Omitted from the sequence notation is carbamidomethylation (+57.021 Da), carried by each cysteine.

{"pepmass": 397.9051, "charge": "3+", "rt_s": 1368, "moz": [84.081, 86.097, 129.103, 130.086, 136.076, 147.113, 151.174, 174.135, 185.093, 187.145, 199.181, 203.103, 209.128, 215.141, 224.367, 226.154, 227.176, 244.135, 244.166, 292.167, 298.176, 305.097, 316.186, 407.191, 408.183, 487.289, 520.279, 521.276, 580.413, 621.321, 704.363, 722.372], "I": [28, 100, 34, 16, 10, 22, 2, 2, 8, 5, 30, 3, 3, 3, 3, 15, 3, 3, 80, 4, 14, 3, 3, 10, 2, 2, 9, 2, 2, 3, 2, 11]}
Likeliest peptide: LLTTLYKDPK
P(correct): 90%
Mods: none; Error: +2.0 ppm; Share of listed intensity explained: 91%; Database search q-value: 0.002; Source protein: Isoleucine--tRNA ligase, cytoplasmic (SMACR_07812, A0A8S8ZH26); Species: Sordaria macrospora; Measured neutral mass: 1190.693 Da
Fragment matches: {"86.097": "imm(L/I)", "244.166": "y2", "129.103": "y1-H2O", "199.181": "a2", "84.081": "imm(K-NH3)", "147.113": "y1", "130.086": "y1-NH3", "226.154": "y2-H2O", "298.176": "internal LTT-H2O", "136.076": "imm(Y)", "407.191": "internal YKD", "520.279": "internal LYKD", "185.093": "internal TT-H2O", "187.145": "internal LT-CO", "292.167": "internal YK", "227.176": "b2", "316.186": "internal LTT", "203.103": "internal TT", "215.141": "internal LT", "487.289": "y4"}

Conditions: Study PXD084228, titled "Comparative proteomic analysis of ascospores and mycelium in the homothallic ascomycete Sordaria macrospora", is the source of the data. Organism: Sordaria macrospora. Conditions of this sample: genotype: wild type; medium: SWG medium. Proteins were proteolysed with trypsin. The instrument was Q Exactive HF, and the fragmentation method was HCD.